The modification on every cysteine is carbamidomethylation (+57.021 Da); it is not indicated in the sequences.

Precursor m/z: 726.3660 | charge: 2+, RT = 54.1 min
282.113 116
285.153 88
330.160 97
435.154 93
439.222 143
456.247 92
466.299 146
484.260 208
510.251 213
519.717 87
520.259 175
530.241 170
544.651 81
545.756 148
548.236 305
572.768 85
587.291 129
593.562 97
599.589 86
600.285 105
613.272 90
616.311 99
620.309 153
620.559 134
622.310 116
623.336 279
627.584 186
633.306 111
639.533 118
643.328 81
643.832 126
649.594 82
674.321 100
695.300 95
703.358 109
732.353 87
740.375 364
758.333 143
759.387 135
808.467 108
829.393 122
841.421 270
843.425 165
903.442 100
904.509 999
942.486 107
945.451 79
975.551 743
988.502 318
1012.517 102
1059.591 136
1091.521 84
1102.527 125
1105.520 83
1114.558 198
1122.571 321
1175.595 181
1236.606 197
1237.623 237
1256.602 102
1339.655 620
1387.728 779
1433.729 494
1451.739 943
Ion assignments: 439.222 y3 +YEK, 510.251 y4 +A, 623.336 y5 +I, 904.509 y8 +PLA, 975.551 y9 +A, 1122.571 y10 +M[Oxidation], 1237.623 y11 +D, 330.160 b3 +LTD, 548.236 b5 +M[Oxidation]A, 829.393 b8 +PLA, 942.486 b9 +I, 740.375 b7-H2O, 1451.739 prec, 435.154 internal TDM[Oxidation]A, 466.299 internal PLAIA
Assignment: LTDM[Oxidation]APLAIAYEK, probability 99%
PTMs: oxidation on M4; Chemical formula: C65H106N14O21S; Calculated monoisotopic mass: 1450.7378 Da; Intensity explained: 40%; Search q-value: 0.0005; Residues whose order the peaks leave open: L1-T2, P6-A8, Y11-K13

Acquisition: Digested with trypsin. What were the spectra measured on? timsTOF Pro.